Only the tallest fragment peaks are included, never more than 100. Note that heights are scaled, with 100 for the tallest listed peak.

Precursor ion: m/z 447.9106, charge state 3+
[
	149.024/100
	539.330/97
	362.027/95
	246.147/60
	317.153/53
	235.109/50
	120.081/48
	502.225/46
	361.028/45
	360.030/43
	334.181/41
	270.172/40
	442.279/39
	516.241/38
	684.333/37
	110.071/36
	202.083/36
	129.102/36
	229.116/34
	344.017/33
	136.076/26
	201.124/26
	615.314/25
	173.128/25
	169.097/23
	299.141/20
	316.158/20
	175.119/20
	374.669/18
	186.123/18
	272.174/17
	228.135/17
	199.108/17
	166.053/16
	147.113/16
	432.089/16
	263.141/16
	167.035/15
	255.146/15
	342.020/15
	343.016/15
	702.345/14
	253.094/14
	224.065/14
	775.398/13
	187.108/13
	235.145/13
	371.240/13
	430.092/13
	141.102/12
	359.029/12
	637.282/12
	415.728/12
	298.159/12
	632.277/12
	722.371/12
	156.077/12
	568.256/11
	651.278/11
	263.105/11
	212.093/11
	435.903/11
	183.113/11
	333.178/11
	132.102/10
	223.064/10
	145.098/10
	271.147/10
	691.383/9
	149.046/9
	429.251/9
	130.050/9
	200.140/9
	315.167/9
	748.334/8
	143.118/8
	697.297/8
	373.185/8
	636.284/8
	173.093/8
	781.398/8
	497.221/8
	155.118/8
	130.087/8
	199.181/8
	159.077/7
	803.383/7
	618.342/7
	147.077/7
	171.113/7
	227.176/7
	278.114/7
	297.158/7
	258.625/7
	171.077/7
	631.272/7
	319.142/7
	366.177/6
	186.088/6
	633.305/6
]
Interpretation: TRDEISTPAVPR [0.99]
Molecular formula: C56H96N18O20 | Calculated monoisotopic mass: 1340.7048 Da | Bonds covered: 9 of 11 | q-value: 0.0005 | Source protein: Uncharacterized protein col6a3 isoform X1 (col6a3, A0AC58GGD6) | Organism: Danio rerio | Specificity: one end was not made by the enzyme | Residues whose order the peaks leave open: T1-D3
Ions assigned: 175.12 is y1+, 186.12 is y3++, 255.15 is y2-NH3+, 270.17 is y5++, 272.17 is y2+, 371.24 is y3+, 373.19 is b3+, 442.28 is y4+, 502.23 is b4+, 539.33 is y5+, 615.31 is b5+, 684.33 is b6-H2O+, 702.35 is b6+, 775.40 is a7+, 803.38 is b7+

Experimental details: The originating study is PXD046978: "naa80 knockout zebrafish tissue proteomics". The sample comes from Danio rerio. The sample: material: gut; genotype: wild type. Protease: trypsin. The instrument in this experiment was Orbitrap Exploris 480; ions were fragmented by HCD.